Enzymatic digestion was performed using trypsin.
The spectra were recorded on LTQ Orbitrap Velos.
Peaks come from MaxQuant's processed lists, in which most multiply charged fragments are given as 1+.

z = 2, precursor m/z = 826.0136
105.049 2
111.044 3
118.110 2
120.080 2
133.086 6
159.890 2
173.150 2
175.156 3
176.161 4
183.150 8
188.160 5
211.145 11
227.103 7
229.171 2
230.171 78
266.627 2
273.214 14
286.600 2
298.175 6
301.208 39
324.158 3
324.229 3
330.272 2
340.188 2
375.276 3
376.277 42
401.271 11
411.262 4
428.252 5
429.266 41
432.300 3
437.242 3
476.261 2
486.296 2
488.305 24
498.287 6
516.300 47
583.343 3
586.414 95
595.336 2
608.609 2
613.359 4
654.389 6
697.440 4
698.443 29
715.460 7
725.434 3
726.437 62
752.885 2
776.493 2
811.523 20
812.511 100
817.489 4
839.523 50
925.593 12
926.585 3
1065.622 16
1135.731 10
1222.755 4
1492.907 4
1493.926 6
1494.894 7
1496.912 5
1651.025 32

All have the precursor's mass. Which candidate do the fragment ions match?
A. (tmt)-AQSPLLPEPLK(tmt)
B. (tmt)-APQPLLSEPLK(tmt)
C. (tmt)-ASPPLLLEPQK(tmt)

It's A: (tmt)-AQSPLLPEPLK(tmt). b and y ion matches: 14 for A, 5 for B and 2 for C.

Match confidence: 99%
Matched peaks: {"y1": 376.277, "y3": 586.414, "y4": 715.460, "y5": 812.511, "y6": 925.593, "y8": 1135.731, "y9": 1222.755, "b1": 301.208, "b2": 429.266, "b3": 516.300, "b4": 613.359, "b5": 726.437, "b6": 839.523, "b8": 1065.622, "y4-H2O": 697.440, "b2-H2O": 411.262, "b3-H2O": 498.287, "b4-H2O": 595.336, "a1": 273.214, "a2": 401.271, "a3": 488.305, "a5": 698.443, "a6": 811.523, "prec": 1651.025, "internal-PL-CO": 183.150, "internal-PL": 211.145, "internal-PE": 227.103, "internal-SPL": 298.175, "internal-PEP": 324.158, "internal-PLL": 324.229, "internal-LPE": 340.188, "internal-LPEP": 437.242, "cleaved tag": 230.171}